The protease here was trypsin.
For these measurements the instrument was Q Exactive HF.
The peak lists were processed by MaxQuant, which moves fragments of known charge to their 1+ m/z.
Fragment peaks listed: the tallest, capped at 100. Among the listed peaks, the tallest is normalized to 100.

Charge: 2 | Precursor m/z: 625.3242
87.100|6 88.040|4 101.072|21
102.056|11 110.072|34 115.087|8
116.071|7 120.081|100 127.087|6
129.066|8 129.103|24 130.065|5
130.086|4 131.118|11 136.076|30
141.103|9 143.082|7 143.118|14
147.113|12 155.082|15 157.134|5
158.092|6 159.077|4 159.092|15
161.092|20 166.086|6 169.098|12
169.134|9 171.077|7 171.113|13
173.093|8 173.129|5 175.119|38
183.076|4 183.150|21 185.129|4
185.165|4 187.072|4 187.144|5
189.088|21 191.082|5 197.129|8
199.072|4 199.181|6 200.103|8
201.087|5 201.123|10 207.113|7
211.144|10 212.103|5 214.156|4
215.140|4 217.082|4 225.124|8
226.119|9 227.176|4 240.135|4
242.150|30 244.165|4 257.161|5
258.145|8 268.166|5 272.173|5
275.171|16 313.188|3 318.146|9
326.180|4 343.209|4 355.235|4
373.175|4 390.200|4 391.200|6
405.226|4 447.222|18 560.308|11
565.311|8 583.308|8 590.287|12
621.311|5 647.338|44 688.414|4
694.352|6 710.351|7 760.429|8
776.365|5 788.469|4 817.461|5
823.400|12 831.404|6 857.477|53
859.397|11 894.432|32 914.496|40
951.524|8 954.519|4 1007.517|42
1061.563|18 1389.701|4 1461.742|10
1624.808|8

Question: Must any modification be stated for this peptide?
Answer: Negative.

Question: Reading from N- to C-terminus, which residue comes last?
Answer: Lysine (K).

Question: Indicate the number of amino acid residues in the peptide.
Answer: Number of residues: 12.

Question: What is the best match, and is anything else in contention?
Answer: TSFGPISLGDQK, 0.99

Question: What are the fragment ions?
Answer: 120.081 -> imm F; 857.477 -> y8; 647.338 -> y6; 914.496 -> y9; 129.103 -> y1-H2O; 101.072 -> imm Q; 189.088 -> b2; 161.092 -> a2; 447.222 -> y4; 1061.563 -> y10; 275.171 -> y2; 147.113 -> y1; 560.308 -> y5; 318.146 -> b3-H2O; 583.308 -> int(PISLGD); 760.429 -> y7; 258.145 -> y2-NH3; 171.077 -> b2-H2O; 268.166 -> int(GPI); 257.161 -> y2-H2O; 88.040 -> imm D; 130.086 -> y1-NH3; 390.200 -> y3; 373.175 -> y3-NH3